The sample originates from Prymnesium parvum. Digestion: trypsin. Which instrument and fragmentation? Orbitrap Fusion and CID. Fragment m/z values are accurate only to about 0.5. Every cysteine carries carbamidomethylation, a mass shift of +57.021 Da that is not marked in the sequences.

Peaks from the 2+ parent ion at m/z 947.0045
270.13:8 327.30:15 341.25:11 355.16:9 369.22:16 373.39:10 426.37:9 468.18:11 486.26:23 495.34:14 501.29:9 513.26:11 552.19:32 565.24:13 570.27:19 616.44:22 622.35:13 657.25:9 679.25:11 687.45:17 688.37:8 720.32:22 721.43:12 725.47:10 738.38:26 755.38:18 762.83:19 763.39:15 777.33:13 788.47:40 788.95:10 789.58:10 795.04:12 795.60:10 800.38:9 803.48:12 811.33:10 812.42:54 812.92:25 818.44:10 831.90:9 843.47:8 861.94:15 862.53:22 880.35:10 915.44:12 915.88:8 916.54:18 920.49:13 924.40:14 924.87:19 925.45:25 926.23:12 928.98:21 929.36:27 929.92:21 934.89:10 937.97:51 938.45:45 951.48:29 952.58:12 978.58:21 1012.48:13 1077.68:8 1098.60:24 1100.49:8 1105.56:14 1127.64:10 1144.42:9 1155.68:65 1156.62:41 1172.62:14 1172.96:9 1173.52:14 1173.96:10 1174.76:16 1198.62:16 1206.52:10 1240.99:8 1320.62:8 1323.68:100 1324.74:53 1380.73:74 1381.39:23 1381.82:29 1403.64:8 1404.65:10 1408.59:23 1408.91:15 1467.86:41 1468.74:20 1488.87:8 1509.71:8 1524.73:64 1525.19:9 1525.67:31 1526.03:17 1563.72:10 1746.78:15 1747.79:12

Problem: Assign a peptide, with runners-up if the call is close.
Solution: VAVVGSGPAGFYTADQLLK
Reliability: 0.99

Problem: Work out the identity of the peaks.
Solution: b3 at 270.13, a4 at 341.25, b4 at 369.22, y3 at 373.39, b5 at 426.37, b6-18 at 495.34, y4 at 501.29, b6 at 513.26, b7-18 at 552.19, b7 at 570.27, y5 at 616.44, y6 at 687.45, y6 iso1 at 688.37, b9-18 at 720.32, b9-18 iso1 at 721.43, b9 at 738.38, y7 at 788.47, b10 at 795.60, y16^2 at 812.42, y17^2 at 861.94, p-18^2 at 937.97, y8 at 951.48, y8 iso1 at 952.58, y9 at 1098.60, b12 at 1105.56, y10 at 1155.68, y10 iso1 at 1156.62, y12 at 1323.68, y12 iso1 at 1324.74, y13 at 1380.73, y14 at 1467.86, y14 iso1 at 1468.74, y15 at 1524.73

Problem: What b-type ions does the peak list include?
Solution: b3, b4, b5, b6, b7, b9, b10 and b12.

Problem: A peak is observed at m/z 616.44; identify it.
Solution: The signal at m/z 616.44 is annotated y5: the last 5 residues (DQLLK), charge 1+.

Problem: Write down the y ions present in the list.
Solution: y3, y4, y5, y6, y7, y8, y9, y10, y12, y13, y14, y15, y16 and y17.

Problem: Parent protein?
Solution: NADPH:adrenodoxin oxidoreductase, mitochondrial (AB1Y20_017249, A0AB34JMJ3), residues 15 to 33.